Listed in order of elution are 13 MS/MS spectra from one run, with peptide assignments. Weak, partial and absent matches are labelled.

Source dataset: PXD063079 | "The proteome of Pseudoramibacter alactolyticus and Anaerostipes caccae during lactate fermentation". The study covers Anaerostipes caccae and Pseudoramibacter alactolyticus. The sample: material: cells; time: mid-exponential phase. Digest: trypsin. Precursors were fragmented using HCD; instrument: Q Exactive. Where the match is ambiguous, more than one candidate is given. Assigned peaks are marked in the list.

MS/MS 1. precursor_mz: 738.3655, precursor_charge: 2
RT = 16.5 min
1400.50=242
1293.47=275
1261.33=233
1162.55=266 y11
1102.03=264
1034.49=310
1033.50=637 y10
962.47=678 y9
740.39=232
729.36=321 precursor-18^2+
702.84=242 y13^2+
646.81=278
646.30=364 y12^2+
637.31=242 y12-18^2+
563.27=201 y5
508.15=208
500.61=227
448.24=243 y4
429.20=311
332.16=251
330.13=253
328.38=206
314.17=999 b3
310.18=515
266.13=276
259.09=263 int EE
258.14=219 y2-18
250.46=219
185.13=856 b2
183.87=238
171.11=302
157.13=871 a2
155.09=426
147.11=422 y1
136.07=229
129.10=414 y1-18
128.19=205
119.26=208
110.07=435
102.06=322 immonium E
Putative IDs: {"ALEEAGDKVDATEK": "99%"}
PTMs: none
Monoisotopic mass: 1474.7151 Da
Bonds covered: 8 of 13
Protein match: Chaperone protein DnaK (dnaK, B0ME07)
Neutral mass: 1474.716 Da

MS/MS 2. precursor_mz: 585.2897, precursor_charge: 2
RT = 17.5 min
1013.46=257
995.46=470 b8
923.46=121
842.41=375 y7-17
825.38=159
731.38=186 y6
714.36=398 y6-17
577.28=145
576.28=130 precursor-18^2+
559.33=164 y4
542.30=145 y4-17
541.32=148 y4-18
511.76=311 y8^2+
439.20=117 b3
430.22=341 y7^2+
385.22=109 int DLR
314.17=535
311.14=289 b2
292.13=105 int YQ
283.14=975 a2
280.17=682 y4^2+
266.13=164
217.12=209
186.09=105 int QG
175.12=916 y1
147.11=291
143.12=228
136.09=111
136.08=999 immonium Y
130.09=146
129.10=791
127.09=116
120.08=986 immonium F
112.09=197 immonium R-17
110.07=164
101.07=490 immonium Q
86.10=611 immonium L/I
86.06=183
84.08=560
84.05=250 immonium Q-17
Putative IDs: {"FYQGDLRDR": "99%"}
PTMs: none
Monoisotopic mass: 1168.5625 Da
Bonds covered: 5 of 8
Protein match: UDP-glucose 4-epimerase (galE, B0MBH8)
Neutral mass: 1168.565 Da

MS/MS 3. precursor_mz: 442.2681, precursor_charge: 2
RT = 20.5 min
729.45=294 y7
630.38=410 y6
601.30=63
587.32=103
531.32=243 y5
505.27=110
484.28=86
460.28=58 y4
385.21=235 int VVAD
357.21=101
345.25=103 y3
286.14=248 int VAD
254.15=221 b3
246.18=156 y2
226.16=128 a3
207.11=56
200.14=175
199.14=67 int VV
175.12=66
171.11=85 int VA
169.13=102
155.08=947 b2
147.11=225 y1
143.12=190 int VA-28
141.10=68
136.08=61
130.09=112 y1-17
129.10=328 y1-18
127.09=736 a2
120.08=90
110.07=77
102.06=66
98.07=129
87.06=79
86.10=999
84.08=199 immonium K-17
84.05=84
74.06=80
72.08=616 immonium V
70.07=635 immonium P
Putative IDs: {"GPVVADVVK": "99%"}
PTMs: none
Monoisotopic mass: 882.5175 Da
Bonds covered: 7 of 8
Protein match: Iron-sulfur cluster carrier protein (ANACAC_00821, B0MB94)
Neutral mass: 882.522 Da

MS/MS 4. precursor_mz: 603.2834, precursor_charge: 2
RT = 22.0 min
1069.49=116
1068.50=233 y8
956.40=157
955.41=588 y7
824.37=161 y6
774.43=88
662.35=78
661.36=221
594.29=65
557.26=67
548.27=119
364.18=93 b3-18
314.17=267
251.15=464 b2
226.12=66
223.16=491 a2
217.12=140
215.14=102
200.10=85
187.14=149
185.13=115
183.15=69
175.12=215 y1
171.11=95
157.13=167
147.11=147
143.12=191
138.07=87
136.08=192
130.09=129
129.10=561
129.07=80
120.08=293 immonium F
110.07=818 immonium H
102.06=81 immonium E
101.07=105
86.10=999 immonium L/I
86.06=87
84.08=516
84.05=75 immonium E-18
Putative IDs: {"HLMC(cam)FVNER": "99%"}
PTMs: carbamidomethylation on C4
Monoisotopic mass: 1204.5481 Da
Bonds covered: 4 of 8
Protein match: Lipoprotein (ANACAC_00816, B0MB89)
Neutral mass: 1204.552 Da

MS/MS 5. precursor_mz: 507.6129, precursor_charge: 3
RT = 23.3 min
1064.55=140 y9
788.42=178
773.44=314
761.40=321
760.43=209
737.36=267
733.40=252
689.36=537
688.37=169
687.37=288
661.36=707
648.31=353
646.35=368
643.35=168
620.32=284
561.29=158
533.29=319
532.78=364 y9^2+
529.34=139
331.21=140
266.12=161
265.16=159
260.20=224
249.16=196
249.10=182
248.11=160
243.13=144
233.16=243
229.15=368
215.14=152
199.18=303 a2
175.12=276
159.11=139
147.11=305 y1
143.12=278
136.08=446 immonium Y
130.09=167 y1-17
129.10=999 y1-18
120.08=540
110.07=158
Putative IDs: {"ILETPYIKEEGTK": "60%"}
Neutral mass: 1519.817 Da

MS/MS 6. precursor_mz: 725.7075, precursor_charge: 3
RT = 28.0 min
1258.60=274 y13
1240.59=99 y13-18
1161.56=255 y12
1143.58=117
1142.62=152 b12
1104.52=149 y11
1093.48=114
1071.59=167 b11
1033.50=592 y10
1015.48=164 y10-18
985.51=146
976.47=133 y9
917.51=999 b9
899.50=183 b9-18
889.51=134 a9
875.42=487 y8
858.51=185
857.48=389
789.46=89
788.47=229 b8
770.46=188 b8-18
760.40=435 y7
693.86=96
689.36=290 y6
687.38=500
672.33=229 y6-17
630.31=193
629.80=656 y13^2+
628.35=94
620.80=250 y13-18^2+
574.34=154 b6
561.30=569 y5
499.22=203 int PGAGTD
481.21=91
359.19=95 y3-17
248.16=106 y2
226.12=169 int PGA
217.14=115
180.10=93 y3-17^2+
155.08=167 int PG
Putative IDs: {"KLGAFGLTEPGAGTDAQGQQTK": "99%"}
PTMs: none
Monoisotopic mass: 2174.0968 Da
Bonds covered: 12 of 21
Protein match: Acyl-CoA dehydrogenase, C-terminal domain protein (ANACAC_00253, B0M9N1)
Neutral mass: 2174.101 Da

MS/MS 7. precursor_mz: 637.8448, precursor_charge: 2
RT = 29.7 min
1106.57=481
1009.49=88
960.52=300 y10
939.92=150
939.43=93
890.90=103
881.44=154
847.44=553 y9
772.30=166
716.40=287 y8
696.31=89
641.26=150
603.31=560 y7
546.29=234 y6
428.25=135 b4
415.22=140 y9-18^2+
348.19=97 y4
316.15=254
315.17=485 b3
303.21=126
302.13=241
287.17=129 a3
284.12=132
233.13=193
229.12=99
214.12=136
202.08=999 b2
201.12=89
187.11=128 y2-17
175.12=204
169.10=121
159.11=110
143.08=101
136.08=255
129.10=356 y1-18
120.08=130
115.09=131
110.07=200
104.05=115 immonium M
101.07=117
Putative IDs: {"SNIIMLGPTGSGK": "99%"}
PTMs: none
Monoisotopic mass: 1273.6700 Da
Bonds covered: 7 of 12
Protein match: ATP-dependent Clp protease ATP-binding subunit ClpX (clpX, B0MBM1)
Neutral mass: 1273.675 Da

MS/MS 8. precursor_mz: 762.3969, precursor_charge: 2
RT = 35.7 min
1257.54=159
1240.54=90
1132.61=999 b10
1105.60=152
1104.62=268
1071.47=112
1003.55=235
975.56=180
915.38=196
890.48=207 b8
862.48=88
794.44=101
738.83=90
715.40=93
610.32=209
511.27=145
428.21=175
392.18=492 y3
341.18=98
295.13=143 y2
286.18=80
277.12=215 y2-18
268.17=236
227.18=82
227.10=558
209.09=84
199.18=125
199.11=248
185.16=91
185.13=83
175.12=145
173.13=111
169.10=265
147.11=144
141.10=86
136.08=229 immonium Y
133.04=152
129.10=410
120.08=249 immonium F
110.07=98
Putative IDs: {"RKGNTYGLIEPEF": "90%"}
PTMs: none
Monoisotopic mass: 1522.7780 Da
Bonds covered: 3 of 12
Protein match: Ribosome hibernation promoting factor (raiA, B0MGZ9)
Neutral mass: 1522.779 Da

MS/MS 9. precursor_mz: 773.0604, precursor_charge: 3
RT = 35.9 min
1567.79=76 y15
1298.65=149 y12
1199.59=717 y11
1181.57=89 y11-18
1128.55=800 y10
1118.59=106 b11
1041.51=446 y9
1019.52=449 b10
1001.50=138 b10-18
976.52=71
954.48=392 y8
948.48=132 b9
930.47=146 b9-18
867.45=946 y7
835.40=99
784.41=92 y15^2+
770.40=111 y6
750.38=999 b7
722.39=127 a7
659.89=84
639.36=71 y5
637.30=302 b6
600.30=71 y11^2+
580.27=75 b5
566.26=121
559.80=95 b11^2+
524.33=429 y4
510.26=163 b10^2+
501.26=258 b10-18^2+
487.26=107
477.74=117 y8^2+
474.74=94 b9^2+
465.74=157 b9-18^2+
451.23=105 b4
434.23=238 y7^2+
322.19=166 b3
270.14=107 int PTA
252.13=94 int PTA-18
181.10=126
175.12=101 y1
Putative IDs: {"ALHEEGIPTAVASSSPMDHIVR": "99%"}
PTMs: none
Monoisotopic mass: 2316.1532 Da
Bonds covered: 16 of 21
Protein match: HAD hydrolase, family IA, variant 3 (ANACAC_00560, B0MAI5)
Neutral mass: 2316.159 Da

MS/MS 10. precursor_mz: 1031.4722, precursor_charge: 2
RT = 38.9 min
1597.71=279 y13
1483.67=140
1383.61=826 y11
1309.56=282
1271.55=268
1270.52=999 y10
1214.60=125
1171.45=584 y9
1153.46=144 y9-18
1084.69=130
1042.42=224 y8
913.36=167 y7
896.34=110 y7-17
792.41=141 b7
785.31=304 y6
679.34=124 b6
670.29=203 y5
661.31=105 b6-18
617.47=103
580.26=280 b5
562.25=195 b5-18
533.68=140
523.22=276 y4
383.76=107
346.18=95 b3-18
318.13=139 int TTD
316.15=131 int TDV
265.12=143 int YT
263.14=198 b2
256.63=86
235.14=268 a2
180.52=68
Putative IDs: {"VYTTDVIVEEQDFC(cam)ESK": "99%"}
PTMs: carbamidomethylation on C14
Monoisotopic mass: 2060.9249 Da
Bonds covered: 11 of 16
Protein match: Single-stranded DNA-binding protein (ANACAC_02159, B0MFR0)
Neutral mass: 2060.930 Da

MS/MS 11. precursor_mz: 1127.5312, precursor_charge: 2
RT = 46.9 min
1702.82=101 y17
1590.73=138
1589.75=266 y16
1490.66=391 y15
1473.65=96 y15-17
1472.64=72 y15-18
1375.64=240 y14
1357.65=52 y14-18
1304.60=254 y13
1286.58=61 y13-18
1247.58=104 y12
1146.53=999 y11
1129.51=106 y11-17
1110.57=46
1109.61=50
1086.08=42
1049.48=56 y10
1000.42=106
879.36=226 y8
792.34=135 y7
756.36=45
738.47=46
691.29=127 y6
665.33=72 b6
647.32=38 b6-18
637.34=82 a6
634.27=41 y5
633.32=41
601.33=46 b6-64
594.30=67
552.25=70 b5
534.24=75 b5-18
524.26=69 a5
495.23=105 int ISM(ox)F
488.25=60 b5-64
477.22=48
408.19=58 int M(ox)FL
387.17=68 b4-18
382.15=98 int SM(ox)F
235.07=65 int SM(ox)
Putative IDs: {"GISM(ox)FLVDAGTPGLSTGNEEDK": "99%"}
PTMs: oxidation on M4
Monoisotopic mass: 2253.0471 Da
Bonds covered: 12 of 21
Protein match: Acyl-CoA dehydrogenase, C-terminal domain protein (ANACAC_01346, B0MCQ4)
Neutral mass: 2253.048 Da

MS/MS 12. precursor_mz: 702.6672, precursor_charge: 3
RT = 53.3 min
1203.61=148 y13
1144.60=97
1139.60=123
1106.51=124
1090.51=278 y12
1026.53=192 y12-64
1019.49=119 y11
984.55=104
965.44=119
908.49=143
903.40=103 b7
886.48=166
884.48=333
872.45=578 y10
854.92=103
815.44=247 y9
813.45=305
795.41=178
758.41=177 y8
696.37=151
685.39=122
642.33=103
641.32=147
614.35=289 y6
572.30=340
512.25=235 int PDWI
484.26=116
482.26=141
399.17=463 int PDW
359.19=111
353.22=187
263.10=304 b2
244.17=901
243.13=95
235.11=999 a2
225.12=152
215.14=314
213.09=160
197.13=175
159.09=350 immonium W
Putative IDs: {"DFEPDWIIAM(ox)GGGSPIDAAK": "90%"}
PTMs: oxidation on M10
Monoisotopic mass: 2104.9776 Da
Bonds covered: 8 of 19
Protein match: NADPH-dependent butanol dehydrogenase (adh, B0ME48)
Neutral mass: 2104.980 Da

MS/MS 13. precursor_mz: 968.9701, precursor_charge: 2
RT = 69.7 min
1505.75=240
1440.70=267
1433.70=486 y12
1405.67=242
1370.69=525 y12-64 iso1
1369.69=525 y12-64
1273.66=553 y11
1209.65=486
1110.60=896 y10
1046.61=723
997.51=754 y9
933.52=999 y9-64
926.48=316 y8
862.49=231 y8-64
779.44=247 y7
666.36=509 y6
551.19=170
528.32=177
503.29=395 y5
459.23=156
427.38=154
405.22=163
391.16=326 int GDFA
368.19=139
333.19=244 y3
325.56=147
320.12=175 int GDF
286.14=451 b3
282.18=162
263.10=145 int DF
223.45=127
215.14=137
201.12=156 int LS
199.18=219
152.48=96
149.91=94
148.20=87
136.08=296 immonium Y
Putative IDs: {"IGDFAC(cam)YIAM(ox)LYGLSAR": "99%"}
PTMs: carbamidomethylation on C6 and oxidation on M10
Monoisotopic mass: 1935.9223 Da
Bonds covered: 10 of 16
Protein match: Uncharacterized protein (ANACAC_00962, B0MC19)
Neutral mass: 1935.926 Da